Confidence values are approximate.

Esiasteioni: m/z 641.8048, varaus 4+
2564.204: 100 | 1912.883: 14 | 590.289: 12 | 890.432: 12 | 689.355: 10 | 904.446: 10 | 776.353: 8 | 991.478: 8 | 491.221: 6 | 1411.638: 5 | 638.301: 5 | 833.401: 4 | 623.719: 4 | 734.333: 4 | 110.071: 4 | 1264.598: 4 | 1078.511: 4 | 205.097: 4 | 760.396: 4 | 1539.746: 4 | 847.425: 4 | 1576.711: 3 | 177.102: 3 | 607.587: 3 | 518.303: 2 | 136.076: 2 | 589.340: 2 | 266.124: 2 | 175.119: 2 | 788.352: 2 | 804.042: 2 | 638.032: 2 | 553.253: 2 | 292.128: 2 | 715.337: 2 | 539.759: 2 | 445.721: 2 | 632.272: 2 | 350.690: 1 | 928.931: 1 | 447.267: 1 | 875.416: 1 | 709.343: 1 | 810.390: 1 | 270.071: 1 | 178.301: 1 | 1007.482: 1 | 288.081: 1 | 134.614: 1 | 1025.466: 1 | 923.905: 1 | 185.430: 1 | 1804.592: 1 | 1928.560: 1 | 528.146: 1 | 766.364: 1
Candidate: HQGVMVGMGQKD(+57.02)SYVGDEAQSKR (low); alternatively HQGVMVGMGQK(+57.02)DSYVGDEAQSKR (very low)
Measured neutral mass: 2563.190 Da
Fragment ions for the first candidate:
Imm-H 110.071
Imm-Y 136.076
y1 175.119
b2 266.124
y6-H2O++ 350.690
y8++ 445.721
y4 518.303
b5 553.253
y5 589.340
y17+++ 638.301
b7 709.343
b14++ 788.352
y7 833.401
y8 890.432
b17++ 923.905
b10 1025.466
y12 1411.638
y13 1539.746
y17 1912.883
parent 2564.204

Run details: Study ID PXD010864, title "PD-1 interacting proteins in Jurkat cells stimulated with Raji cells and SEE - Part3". The sample was obtained from Homo sapiens. Conditions of this sample: strain: Jurkat T cells with Raji B cells; material: cell lysate; extract: Strep-Tactin affinity purification of PD-1 complexes. The peptides result from digestion with trypsin. Note that the instrument was Orbitrap Fusion Lumos. Peaks come from MaxQuant's processed lists, in which most multiply charged fragments are given as 1+.